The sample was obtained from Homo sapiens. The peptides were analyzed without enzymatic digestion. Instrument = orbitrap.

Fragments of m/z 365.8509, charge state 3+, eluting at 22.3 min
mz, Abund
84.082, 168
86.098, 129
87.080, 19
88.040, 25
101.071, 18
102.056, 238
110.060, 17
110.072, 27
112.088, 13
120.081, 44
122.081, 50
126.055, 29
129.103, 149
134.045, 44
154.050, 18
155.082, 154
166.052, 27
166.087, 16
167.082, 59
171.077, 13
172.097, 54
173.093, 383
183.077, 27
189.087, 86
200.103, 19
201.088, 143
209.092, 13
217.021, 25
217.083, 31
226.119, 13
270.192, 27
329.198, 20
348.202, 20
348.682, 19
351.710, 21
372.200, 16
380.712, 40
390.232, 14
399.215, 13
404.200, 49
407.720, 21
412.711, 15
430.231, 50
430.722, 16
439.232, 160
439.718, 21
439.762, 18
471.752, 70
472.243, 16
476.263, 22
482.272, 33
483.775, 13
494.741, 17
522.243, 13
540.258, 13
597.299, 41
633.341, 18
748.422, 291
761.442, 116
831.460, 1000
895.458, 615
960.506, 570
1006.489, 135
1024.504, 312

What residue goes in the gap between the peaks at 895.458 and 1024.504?
Between the peaks lies a gap of 129.046, matching glutamate (E), for which the residue mass is 129.043.

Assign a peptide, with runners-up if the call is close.
AEAQRFARM(ox) - almost certain

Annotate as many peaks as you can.
166.052 y1
540.258 y4
348.682 y5^2
412.711 y6^2
895.458 y7
1024.504 y8
201.088 b2
476.263 y4-64
522.243 y4-18
380.712 y6-64^2
404.200 y6-17^2
831.460 y7-64
439.718 y7-17^2
1006.489 y8-18
183.077 b2-18
173.093 a2
101.071 immonium Q
102.056 immonium E
112.088 immonium R-17
120.081 immonium F

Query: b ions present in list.
b2.

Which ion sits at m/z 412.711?
The peak at m/z 412.711 belongs to y6^2, i.e. the last 6 residues (QRFARM), charge 2+.

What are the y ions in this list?
y1, y4, y5, y6, y7 and y8.